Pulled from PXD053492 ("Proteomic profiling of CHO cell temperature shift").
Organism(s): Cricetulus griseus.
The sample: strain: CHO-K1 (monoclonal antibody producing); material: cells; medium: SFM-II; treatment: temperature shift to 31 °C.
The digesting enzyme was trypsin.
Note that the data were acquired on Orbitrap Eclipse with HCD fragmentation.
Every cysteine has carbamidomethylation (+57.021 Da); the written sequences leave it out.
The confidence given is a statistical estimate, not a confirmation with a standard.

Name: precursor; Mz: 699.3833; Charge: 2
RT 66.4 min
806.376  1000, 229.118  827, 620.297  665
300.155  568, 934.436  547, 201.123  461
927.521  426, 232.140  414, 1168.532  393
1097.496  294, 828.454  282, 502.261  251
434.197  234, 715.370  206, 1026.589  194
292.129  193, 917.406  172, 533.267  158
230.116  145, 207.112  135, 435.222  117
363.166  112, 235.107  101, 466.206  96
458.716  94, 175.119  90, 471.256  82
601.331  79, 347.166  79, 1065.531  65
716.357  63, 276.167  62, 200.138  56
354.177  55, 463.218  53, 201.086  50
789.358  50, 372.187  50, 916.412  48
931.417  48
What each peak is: 175.119 y1 +R; 276.167 y2 +T; 502.261 y4 +PE; 601.331 y5 +V; 715.370 y6 +N; 828.454 y7 +L; 927.521 y8 +V; 1026.589 y9 +V; 372.187 b4; 471.256 b5 +V; 354.177 b4-H2O
Leading candidate: AATQVVLNVPETR (99%)
Monoisotopic mass: 1396.7674 Da | Bond coverage: 8 of 12 | Specificity: one end was not made by the enzyme